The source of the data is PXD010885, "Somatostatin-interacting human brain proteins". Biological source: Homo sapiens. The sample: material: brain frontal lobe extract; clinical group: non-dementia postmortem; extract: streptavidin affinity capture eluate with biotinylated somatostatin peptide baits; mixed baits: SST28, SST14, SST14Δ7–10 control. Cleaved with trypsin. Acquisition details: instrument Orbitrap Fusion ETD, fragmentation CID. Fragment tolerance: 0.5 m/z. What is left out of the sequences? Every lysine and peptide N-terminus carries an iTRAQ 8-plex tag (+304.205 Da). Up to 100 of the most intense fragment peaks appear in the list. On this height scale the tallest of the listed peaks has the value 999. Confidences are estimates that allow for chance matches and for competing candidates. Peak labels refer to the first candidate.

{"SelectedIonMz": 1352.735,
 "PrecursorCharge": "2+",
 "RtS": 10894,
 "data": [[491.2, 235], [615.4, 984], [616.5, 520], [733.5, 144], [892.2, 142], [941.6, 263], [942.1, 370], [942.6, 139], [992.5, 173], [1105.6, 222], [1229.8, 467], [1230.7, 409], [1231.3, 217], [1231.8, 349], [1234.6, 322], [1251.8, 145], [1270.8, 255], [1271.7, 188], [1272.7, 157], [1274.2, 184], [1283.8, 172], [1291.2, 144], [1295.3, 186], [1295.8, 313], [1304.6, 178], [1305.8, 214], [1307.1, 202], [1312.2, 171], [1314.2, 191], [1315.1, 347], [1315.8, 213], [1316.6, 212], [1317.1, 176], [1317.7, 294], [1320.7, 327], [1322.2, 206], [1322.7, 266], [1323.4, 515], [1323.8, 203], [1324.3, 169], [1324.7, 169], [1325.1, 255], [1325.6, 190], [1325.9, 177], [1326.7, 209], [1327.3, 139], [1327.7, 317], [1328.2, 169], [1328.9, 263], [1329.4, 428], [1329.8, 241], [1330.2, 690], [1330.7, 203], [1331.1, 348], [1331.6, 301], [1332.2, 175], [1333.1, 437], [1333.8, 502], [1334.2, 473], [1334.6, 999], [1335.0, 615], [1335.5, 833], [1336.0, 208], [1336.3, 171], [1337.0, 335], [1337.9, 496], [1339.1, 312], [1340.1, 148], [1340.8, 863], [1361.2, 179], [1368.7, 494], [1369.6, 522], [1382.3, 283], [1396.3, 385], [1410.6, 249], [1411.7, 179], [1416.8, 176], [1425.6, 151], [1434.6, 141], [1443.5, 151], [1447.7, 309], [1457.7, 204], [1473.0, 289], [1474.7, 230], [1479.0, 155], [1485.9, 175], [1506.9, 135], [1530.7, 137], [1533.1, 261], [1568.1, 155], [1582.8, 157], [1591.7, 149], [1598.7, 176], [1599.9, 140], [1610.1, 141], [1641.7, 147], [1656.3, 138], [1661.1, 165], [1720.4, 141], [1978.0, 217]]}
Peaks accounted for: 1270.8 y8, 491.2 b2, 733.5 b4, 992.5 b6, 1105.6 b7, 1234.6 b8, 1434.6 b10, 1978.0 b15, 1582.8 y11-NH3, 1304.6 b9-NH3, 1416.8 b10-H2O, 1271.7 y8 iso1
Peptide call: ADLEMQIESLTEELAYLK (confidence 90%)
Modified residues: only the fixed ones; Molecular formula: C106[13C]14H198N26[15N]2O39S; Monoisotopic mass: 2703.4502 Da; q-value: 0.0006; Source protein: Keratin, type I cytoskeletal 10 (KRT10, P13645); Location: 267-284; Taxon: Homo sapiens; Neutral mass: 2703.455 Da; Stretches of unproven order: A1-D2, L3-E4, M5-Q6, S9-L10, T11-A15, Y16-K18